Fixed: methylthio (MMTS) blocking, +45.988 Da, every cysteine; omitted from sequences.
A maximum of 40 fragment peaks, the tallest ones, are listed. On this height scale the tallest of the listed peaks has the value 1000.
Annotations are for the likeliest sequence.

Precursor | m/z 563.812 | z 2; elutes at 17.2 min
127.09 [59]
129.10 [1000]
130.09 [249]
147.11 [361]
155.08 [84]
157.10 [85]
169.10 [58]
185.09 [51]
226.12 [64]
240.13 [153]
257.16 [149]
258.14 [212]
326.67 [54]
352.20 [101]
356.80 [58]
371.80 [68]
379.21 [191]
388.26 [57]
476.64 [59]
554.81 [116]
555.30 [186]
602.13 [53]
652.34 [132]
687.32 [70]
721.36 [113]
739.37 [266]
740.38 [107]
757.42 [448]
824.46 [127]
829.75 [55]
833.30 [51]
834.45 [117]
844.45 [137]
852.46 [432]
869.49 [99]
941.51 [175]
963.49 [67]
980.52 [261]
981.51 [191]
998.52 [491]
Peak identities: 147.11: y1, 388.26: y3, 757.42: y7, 379.21: y7++, 844.45: y8, 941.51: y9, 998.52: y10, 652.34: b7, 326.67: b7++, 739.37: b8, 852.46: b9, 980.52: b10, 129.10: y1-H2O, 130.09: y1-NH3, 257.16: y2-H2O, 258.14: y2-NH3, 740.38: y7-NH3, 981.51: y10-NH3, 169.10: b2-NH3, 352.20: b4-H2O, 721.36: b8-H2O, 834.45: b9-H2O, 963.49: b10-NH3, 824.46: a9, 554.81: p-H2O++, 555.30: p-NH3++, 127.09: int(GP-CO), 155.08: int(GP), 157.10: int(PS-CO), 185.09: int(PS), 226.12: int(PQ)
Top hit: KGPSPQGSLQK
Conf.: 99%
Lower-ranked matches: none close
Molecular formula: C48H83N15O16; Calculated monoisotopic mass: 1125.6142 Da; Measured neutral mass: 1125.609 Da; Residues the ladder does not order: P5-G7

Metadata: This sample is of Marchantia polymorpha origin. The digestion used trypsin. MS instrument: Orbitrap Exploris 480 | fragmentation: HCD.